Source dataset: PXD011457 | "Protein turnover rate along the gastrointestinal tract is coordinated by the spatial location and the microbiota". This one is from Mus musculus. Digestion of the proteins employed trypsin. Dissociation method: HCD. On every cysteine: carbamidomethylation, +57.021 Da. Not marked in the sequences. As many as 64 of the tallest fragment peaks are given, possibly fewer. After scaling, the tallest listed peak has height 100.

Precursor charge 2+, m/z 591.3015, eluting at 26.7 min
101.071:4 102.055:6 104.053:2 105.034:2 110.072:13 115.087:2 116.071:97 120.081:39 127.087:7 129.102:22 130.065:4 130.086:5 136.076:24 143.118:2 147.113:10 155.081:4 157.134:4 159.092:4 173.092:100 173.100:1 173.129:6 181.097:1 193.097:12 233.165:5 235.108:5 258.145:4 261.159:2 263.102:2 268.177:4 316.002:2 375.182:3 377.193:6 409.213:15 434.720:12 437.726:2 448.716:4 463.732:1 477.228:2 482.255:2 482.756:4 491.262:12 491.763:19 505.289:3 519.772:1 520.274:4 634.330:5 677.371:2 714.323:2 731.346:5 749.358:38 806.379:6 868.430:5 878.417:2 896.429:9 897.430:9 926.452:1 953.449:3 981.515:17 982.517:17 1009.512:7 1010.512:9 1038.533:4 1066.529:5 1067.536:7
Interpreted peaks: 173.092 y2; 116.071 y1; 120.081 imm F; 749.358 b6; 136.076 imm Y; 981.515 a8; 982.517 a8 13C; 193.097 a2; 897.430 b7 13C; 896.429 b7; 1010.512 b8 13C; 1009.512 b8; 102.055 imm E; 377.193 b3; 634.330 b5; 235.108 internal DF-CO; 233.165 internal FL-CO; 868.430 a7; 731.346 b6-H2O; 1066.529 b9; 448.716 b7 2+; 1038.533 a9; 155.081 y2-H2O; 258.145 internal KE; 375.182 b6 2+; 505.289 b4; 261.159 internal FL; 263.102 internal DF; 878.417 b7-H2O
Match: GYRKEDFLGP, 0.99
Formula: C54H80N14O16
Error: +0.7 ppm
Bonds covered: 7 of 9
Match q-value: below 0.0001
Taxon: Mus musculus
Neutral mass: 1180.588 Da